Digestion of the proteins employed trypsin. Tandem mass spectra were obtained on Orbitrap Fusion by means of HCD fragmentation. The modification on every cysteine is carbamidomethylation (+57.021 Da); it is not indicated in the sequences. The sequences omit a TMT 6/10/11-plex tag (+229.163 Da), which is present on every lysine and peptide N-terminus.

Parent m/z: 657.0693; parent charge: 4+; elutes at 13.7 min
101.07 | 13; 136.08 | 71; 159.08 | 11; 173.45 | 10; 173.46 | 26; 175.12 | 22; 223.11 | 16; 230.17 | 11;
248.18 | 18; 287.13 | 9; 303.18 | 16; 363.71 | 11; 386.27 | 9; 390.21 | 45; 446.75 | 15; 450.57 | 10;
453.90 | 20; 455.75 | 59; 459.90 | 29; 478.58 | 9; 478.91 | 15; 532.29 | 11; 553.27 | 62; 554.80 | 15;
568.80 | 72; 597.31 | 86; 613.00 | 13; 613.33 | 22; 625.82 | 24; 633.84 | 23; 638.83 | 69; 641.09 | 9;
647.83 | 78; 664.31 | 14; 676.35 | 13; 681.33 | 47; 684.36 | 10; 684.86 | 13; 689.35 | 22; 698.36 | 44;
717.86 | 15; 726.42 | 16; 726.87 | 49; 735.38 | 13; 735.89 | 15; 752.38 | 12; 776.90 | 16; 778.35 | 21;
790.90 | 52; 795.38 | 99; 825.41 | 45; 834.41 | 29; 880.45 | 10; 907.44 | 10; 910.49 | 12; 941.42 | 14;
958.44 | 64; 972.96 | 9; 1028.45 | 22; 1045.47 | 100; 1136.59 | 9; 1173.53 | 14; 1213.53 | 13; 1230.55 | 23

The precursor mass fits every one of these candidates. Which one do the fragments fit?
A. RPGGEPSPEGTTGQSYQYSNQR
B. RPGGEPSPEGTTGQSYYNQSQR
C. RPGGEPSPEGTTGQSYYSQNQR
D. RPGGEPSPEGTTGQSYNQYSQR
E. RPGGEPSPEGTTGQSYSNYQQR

Answer: D
b and y ion matches: 20 for A, 21 for B, 20 for C, 24 for D and 20 for E.

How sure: high
Annotated peaks: 1045.47 [y(8)] | 795.38 [y(6)] | 597.31 [b(10)++] | 647.83 [b(11)++] | 568.80 [b(9)++] | 136.08 [imm. Y] | 638.83 [b(11)-H2O++] | 958.44 [y(7)] | 553.27 [y(4)] | 455.75 [b(7)++] | 790.90 [b(14)++] | 726.87 [b(13)++] | 681.33 [y(5)] | 390.21 [y(3)] | 825.41 [b(15)-H2O++] | 698.36 [b(12)++] | 834.41 [b(15)++] | 1230.55 [y(10)] | 1028.45 [y(8)-NH3] | 689.35 [b(12)-H2O++] | 175.12 [y(1)] | 778.35 [y(6)-NH3] | 726.42 [b(5)] | 303.18 [y(2)] | 446.75 [b(7)-H2O++] | 717.86 [b(13)-H2O++] | 1173.53 [y(9)] | 941.42 [y(7)-NH3] | 664.31 [y(5)-NH3] | 101.07 [imm. Q] | 1213.53 [y(10)-NH3] | 910.49 [b(7)] | 363.71 [b(5)++] | 230.17 [whole tag] | 159.08 [internal-GT] | 907.44 [b(16)-NH3++] | 972.96 [b(17)++] | 287.13 [internal-TGQ] | 1136.59 [b(9)] | 386.27 [b(1)]